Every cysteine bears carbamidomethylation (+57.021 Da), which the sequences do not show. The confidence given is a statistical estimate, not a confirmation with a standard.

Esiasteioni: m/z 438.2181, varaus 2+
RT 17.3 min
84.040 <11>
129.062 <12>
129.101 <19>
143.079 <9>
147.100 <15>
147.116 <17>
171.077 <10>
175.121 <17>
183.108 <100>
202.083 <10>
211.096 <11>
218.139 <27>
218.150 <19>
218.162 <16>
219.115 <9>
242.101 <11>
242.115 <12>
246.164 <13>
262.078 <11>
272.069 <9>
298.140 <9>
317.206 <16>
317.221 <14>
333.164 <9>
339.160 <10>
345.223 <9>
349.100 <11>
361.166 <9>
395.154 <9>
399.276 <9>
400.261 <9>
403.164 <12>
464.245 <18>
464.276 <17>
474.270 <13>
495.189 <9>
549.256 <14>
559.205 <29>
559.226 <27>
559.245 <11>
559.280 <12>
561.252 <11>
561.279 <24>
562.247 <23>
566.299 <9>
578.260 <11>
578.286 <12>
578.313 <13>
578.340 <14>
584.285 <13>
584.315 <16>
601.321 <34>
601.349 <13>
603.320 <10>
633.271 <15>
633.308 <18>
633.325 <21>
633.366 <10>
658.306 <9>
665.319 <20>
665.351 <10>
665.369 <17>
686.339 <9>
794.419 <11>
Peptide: [Gln->pyro-Glu]-QVSNM[Oxidation]VAK (firm, 99%)
Molecular formula: C36H62N10O13S
Theoretical neutral mass: 874.4219 Da
Cleavages seen: 6 of 7
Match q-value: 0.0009
Fragment matches: 183.11 a2 | 559.23 b5 | 561.28 y5-NH3 | 665.32 y6 | 218.15 y2 | 129.10 y1-H2O | 464.25 y4 | 147.12 y1 | 317.22 y3 | 578.29 y5 | 395.15 b4-NH3 | 400.26 y4-CH4SO | 658.31 b6 | 333.16 y6++ | 298.14 b3

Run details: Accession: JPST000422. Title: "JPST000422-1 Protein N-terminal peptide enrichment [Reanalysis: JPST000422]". HEK293T lysate in PTS buffer, TrypN digestion, SDB StageTip desalting; SCX HPLC (BioIEX) KCl gradient at pH 2.6, 1-min fractions; C18 nanoLC-MS/MS on Orbitrap Fusion Lumos, HCD top10. The sample: run type: fraction series; organism: Homo sapiens; strain: HEK293T; material: cells; extract: TrypN digest, SCX salt gradient fractionation; fraction: SCX fraction 4. Protease for the digest: trypsin. The instrument in this experiment was Orbitrap Fusion Lumos.